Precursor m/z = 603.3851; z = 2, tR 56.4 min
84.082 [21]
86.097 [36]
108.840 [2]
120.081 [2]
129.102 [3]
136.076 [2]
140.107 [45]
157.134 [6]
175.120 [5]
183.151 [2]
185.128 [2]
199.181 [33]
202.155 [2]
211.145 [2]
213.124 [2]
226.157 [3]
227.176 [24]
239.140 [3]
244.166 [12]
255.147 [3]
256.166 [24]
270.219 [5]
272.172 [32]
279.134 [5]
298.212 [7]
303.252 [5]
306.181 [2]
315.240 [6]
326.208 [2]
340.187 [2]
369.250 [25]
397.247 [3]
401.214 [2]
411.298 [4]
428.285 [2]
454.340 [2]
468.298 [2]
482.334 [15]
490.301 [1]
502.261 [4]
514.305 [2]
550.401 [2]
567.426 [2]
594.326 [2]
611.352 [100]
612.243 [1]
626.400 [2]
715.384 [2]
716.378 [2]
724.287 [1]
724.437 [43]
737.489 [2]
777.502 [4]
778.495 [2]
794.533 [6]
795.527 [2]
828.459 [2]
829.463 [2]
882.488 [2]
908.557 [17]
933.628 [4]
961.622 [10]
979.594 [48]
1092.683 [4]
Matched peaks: 175.12 = y1 +R, 272.17 = y2 +P, 401.21 = y3 +E, 514.31 = y4 +I, 611.35 = y5 +P, 306.18 = y5(2+), 724.44 = y6 +L, 908.56 = y7 +K(prop), 979.59 = y8 +A, 490.30 = y8(2+), 1092.68 = y9 +L, 227.18 = b2 +IL, 298.21 = b3 +A, 482.33 = b4 +K(prop), 255.15 = y2-17, 594.33 = y5-17, 199.18 = a2, 270.22 = a3, 454.34 = a4, 157.13 = internal-LA-28, 183.15 = internal-LP-28, 185.13 = internal-LA, 211.15 = internal-LP, 256.17 = internal-AK(prop), 340.19 = internal-PIE, 369.25 = internal-LAK(prop), 86.10 = immonium L/I
Best candidate: ILAK(prop)LPIEPR (0.90)
Modified residues: propionylation on K4
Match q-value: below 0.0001
Source protein: ATP-dependent RNA helicase A (DHX9, Q08211)
Position in protein: 854-863
Taxon: Homo sapiens
Neutral mass: 1204.756 Da
Order taken from the database: none

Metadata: The sample is from Homo sapiens. Conditions of this sample: strain: U2OS; material: cells (histone gel bands from total extract). Protease: trypsin. Fragment spectra were generated by HCD and measured on Q Exactive HF.